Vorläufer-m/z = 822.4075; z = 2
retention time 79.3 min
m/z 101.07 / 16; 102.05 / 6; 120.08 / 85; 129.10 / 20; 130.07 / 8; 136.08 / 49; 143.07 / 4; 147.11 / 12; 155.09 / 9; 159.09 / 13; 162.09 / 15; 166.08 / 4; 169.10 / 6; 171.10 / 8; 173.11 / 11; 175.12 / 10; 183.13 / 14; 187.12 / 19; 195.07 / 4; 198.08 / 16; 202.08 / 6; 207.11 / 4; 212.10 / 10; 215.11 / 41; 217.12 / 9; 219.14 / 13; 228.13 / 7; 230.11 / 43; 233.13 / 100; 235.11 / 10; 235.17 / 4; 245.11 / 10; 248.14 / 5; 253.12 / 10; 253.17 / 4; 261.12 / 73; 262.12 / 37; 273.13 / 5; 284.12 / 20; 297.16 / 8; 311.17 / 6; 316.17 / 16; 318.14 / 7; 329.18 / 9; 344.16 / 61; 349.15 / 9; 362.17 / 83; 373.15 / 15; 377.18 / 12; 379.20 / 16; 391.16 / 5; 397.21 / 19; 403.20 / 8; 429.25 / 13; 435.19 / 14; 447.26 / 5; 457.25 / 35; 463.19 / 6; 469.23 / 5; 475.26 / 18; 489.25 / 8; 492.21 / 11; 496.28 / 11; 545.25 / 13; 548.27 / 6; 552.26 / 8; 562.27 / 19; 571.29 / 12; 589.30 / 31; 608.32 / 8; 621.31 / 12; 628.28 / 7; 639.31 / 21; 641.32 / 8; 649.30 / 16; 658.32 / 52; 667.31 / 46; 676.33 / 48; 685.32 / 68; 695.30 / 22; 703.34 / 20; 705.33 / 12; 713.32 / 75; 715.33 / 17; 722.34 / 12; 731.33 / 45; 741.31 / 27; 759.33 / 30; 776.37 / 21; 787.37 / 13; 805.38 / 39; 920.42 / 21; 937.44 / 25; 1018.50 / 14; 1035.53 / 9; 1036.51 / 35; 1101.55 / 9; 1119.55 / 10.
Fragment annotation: 379.20 -> y3 +FNV | 261.12 -> b2 +(+26.02)-AY | 362.17 -> b3 +T | 475.26 -> b4 +I | 589.30 -> b5 +N | 676.33 -> b6 +S | 937.44 -> b8 +FN | 1036.51 -> b9 +V | 489.25 -> y4-18 | 344.16 -> b3-18 | 457.25 -> b4-18 | 571.29 -> b5-18 | 658.32 -> b6-18 | 805.38 -> b7-18 | 920.42 -> b8-17 | 1018.50 -> b9-18 | 1119.55 -> b10-18 | 233.13 -> a2 | 447.26 -> a4 | 207.11 -> internal-SF-28 | 212.10 -> internal-TQ-18 | 228.13 -> internal-IN | 230.11 -> internal-TQ | 235.11 -> internal-SF | 262.12 -> internal-FN | 311.17 -> internal-TIN-18 | 329.18 -> internal-TIN | 349.15 -> internal-NSF | 377.18 -> internal-TQF | 463.19 -> internal-NSFN | 101.07 -> immonium Q | 120.08 -> immonium F | 136.08 -> immonium Y
Candidate: (+26.02)-AYTINSFNVTQFNV (fairly high, 90%)
Calculated monoisotopic mass: 1642.7991 Da
Precursor mass error: +0.8 ppm
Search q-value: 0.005

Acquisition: Cleavage enzyme: trypsin.